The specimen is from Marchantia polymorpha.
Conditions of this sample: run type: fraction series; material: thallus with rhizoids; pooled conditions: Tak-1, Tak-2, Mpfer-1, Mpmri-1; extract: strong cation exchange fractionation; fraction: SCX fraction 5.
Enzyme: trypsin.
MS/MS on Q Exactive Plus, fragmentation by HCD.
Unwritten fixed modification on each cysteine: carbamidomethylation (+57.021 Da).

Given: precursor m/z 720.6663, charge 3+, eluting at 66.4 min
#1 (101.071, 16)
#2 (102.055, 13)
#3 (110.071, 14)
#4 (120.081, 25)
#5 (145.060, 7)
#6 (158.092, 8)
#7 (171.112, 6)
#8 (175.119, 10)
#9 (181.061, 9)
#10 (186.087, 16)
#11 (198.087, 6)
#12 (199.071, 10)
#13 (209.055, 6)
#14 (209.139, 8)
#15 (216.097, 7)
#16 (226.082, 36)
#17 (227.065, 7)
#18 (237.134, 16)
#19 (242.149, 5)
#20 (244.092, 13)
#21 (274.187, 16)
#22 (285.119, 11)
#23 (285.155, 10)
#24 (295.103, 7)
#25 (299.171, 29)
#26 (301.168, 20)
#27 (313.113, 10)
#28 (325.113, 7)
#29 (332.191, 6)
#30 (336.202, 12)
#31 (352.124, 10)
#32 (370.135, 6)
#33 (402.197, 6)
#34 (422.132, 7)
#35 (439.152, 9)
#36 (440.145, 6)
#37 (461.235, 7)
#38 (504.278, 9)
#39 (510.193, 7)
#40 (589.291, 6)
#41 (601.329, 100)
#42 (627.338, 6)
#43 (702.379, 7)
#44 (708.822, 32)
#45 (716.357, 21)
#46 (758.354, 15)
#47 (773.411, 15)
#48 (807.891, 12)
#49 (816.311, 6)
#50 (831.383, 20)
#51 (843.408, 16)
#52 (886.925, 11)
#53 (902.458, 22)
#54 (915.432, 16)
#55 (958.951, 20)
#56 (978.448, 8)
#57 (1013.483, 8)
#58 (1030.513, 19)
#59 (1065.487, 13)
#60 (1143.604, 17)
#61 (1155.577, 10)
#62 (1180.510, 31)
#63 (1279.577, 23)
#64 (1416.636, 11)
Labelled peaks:
* 102.055 = a1
* 110.071 = immonium H
* 120.081 = immonium F
* 145.060 = int. SG
* 158.092 = y1-NH3
* 171.112 = int. AV
* 175.119 = y1
* 209.139 = int. VH-CO
* 216.097 = a2
* 226.082 = b2-H2O
* 227.065 = b2-NH3
* 237.134 = int. VH
* 244.092 = b2
* 274.187 = y2
* 301.168 = y5++
* 313.113 = b3-H2O
* 336.202 = int. VVH
* 370.135 = b4-H2O
* 504.278 = y4
* 601.329 = y5
* 708.822 = y12++
* 716.357 = y6
* 758.354 = y13++
* 807.891 = y14++
* 831.383 = y7
* 843.408 = y15++
* 886.925 = y16++
* 915.432 = y17++
* 958.951 = y18++
* 978.448 = y8
* 1065.487 = y9
* 1180.510 = y10
* 1279.577 = y11
* 1416.636 = y12
Ranked matches:
  ENSGSAVVHVDSFDDPTEVR | confident
PTMs: none
Molecular formula: C90H138N26O36
Calculated mass: 2158.9767 Da
Precursor mass error: +0.2 ppm
Share of listed intensity explained: 66%
Bonds covered: 17 of 19
Measured neutral mass: 2158.977 Da
Residues the ladder does not order: E1-N2, T17-E18